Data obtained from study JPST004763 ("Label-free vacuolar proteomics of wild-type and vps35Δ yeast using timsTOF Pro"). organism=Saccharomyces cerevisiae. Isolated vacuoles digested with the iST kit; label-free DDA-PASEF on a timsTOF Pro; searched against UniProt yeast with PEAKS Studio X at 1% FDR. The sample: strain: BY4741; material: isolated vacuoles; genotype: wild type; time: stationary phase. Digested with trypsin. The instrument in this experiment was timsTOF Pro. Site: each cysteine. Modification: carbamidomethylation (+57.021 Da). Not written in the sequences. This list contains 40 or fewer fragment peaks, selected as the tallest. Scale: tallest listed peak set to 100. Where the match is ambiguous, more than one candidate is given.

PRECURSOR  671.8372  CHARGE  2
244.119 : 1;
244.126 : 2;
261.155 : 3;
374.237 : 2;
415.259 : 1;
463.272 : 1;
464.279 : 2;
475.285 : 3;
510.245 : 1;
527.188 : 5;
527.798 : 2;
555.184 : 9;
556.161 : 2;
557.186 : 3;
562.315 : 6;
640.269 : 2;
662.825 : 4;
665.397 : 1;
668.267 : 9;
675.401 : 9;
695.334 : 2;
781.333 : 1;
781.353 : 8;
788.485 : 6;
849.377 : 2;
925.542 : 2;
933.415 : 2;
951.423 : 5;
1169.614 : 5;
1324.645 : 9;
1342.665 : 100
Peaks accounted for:
* 244.126 = y2-NH3
* 261.155 = y2
* 374.237 = y3
* 463.272 = y8++
* 475.285 = y4
* 527.188 = a4
* 527.798 = y9++
* 555.184 = b4
* 562.315 = y5
* 640.269 = a5
* 662.825 = precursor-H2O++
* 668.267 = b5
* 675.401 = y6
* 781.353 = b6
* 788.485 = y7
* 925.542 = y8
* 951.423 = b8-H2O
* 1169.614 = y10
* 1342.665 = precursor
Leading candidate: [Acetyl]-MDEHLISTINK (very high)
PTMs: acetylation on the N-terminus | Elemental formula: C57H95N15O20S | Theoretical neutral mass: 1341.6599 Da | Intensity explained: 87% | Backbone bonds with an ion: 9 of 10 | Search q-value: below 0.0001 | Source protein: Vacuolar protein sorting-associated protein 1 (VPS1, P21576) | Residues: 1-11 | Organism: Saccharomyces cerevisiae